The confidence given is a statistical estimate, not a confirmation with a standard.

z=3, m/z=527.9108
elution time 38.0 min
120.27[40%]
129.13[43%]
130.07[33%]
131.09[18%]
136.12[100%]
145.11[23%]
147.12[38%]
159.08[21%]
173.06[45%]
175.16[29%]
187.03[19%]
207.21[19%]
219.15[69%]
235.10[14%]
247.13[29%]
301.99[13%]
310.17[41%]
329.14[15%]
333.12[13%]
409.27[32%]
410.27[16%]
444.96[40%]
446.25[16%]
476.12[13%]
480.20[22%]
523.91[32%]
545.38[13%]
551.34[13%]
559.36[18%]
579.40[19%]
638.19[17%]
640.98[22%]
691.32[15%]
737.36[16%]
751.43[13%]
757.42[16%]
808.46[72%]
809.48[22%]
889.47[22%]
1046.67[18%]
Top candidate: DGEYASAHNLDVYK [secure]
Modified residues: none; Precursor mass error: -0.1 ppm; Backbone bonds with an ion: 10 of 13; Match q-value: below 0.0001; Precursor neutral mass: 1580.711 Da; Order taken from the database: D1-G2, N9-D11
Fragment matches:
120.27[40%] = none
129.13[43%] = y1-H2O+
130.07[33%] = none
131.09[18%] = none
136.12[100%] = Imm-Y
145.11[23%] = a2+
147.12[38%] = y1+
159.08[21%] = none
173.06[45%] = b2+
175.16[29%] = none
187.03[19%] = none
207.21[19%] = none
219.15[69%] = none
235.10[14%] = none
247.13[29%] = none
301.99[13%] = b3+
310.17[41%] = y2+
329.14[15%] = none
333.12[13%] = none
409.27[32%] = y3+
410.27[16%] = none
444.96[40%] = y7++
446.25[16%] = none
476.12[13%] = none
480.20[22%] = y8++
523.91[32%] = y9++
545.38[13%] = none
551.34[13%] = none
559.36[18%] = y10++
579.40[19%] = none
638.19[17%] = none
640.98[22%] = y11++
691.32[15%] = none
737.36[16%] = none
751.43[13%] = y6+
757.42[16%] = none
808.46[72%] = none
809.48[22%] = none
889.47[22%] = none
1046.67[18%] = y9+

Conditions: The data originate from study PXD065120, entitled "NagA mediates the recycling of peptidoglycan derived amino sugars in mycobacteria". Source organism: Mycolicibacterium smegmatis. Sample details: material: whole cells; medium: Middlebrook 7H9; time: mid-exponential phase (OD600 0.8); genotype: wild type. Protease for the digest: trypsin. Run on Orbitrap Fusion. Fragment tolerance: 0.5 m/z.